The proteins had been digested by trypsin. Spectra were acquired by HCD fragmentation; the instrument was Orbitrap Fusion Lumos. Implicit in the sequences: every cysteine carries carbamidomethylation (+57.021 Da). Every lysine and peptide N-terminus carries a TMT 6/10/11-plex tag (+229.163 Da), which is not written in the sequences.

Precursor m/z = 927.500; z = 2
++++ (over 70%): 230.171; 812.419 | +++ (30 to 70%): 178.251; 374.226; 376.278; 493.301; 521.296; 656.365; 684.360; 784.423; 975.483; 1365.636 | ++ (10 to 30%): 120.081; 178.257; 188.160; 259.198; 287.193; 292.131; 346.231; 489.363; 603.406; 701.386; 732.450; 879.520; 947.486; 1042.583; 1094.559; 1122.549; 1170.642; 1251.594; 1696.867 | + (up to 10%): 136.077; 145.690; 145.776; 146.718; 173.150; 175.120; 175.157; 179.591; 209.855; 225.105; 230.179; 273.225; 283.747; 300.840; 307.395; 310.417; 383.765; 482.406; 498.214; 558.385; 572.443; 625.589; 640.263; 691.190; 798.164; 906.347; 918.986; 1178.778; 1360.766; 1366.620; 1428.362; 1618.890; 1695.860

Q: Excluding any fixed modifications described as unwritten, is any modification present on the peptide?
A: Modifications to report: none.

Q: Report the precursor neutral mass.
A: 1852.985 Da, which is the difference m/z − 1.00728 multiplied by 2.

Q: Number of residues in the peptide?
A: 11 residues long.

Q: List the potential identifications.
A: GSFYQYFENLK
Estimated confidence: 99%

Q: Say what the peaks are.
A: 230.171 intact tag; 812.419 b5; 975.483 b6; 684.360 b4; 521.296 b3; 493.301 a3; 376.278 y1; 374.226 b2; 1365.636 b9; 656.365 a4; 784.423 a5; 603.406 y3; 879.520 y5; 1042.583 y6; 489.363 y2; 1122.549 b7; 1094.559 a7; 947.486 a6; 287.193 b1; 1251.594 b8; 346.231 a2; 732.450 y4; 259.198 a1; 1170.642 y7; 120.081 immonium F; 292.131 int. YQ; 918.986 p-NH3^2; 136.077 immonium Y

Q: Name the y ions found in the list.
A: y1, y2, y3, y4, y5, y6 and y7.

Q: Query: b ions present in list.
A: b1, b2, b3, b4, b5, b6, b7, b8 and b9.